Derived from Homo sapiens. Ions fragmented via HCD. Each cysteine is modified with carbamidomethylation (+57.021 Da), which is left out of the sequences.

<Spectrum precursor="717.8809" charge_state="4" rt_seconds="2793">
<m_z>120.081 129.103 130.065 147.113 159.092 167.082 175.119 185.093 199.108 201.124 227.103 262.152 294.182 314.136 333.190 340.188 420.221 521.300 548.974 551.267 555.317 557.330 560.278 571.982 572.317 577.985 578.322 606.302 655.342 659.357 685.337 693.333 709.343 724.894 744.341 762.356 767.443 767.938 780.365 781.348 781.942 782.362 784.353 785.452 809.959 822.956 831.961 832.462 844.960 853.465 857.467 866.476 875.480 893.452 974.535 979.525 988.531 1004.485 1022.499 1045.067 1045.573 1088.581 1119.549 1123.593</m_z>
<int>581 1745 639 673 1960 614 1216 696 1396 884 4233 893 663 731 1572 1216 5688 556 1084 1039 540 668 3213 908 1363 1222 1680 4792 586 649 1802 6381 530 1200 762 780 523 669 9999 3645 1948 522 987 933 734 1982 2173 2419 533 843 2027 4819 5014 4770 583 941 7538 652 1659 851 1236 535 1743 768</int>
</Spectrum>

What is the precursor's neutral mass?
It comes to 2867.494 Da, via (m/z − 1.00728) × 4.

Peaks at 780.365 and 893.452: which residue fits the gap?
They sit 113.087 apart, and that matches leucine or isoleucine (L/I) (residue mass 113.084).

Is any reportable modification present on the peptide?
Negative.

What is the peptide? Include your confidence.
KDLTVLDHTRPTALTSPELSSWSASR
Probability: 0.99

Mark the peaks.
159.092 -> immonium W, 167.082 -> internal SP-H2O, 175.119 -> y1, 185.093 -> internal SP, 199.108 -> internal PT, 201.124 -> internal TV, 227.103 -> b2-NH3, 262.152 -> y2, 314.136 -> internal SPE, 333.190 -> y3, 340.188 -> b3-NH3, 420.221 -> y4, 521.300 -> b14+++, 551.267 -> y10-H2O++, 557.330 -> b5, 560.278 -> y10++, 606.302 -> y5, 659.357 -> b18+++, 693.333 -> y6, 724.894 -> b13++, 762.356 -> y7-H2O, 767.443 -> b7-H2O, 780.365 -> y7, 785.452 -> b7, 822.956 -> b15-H2O++, 831.961 -> b15++, 832.462 -> b15++ isotope, 866.476 -> b16-H2O++, 875.480 -> b16++, 893.452 -> y8, 979.525 -> b18-H2O++, 988.531 -> b18++, 1004.485 -> y9-H2O, 1022.499 -> y9, 1045.067 -> b19++, 1045.573 -> b19++ isotope, 1088.581 -> b20++, 1119.549 -> y10, 1123.593 -> b21-NH3++

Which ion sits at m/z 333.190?
The signal at m/z 333.190 corresponds to y3, namely the last 3 residues (ASR), charge 1+.

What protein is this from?
Lysine-specific demethylase 4B (KDM4B, O94953), residues 337 to 362.

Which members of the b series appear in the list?
b5, b7, b13, b14, b15, b16, b18, b19 and b20.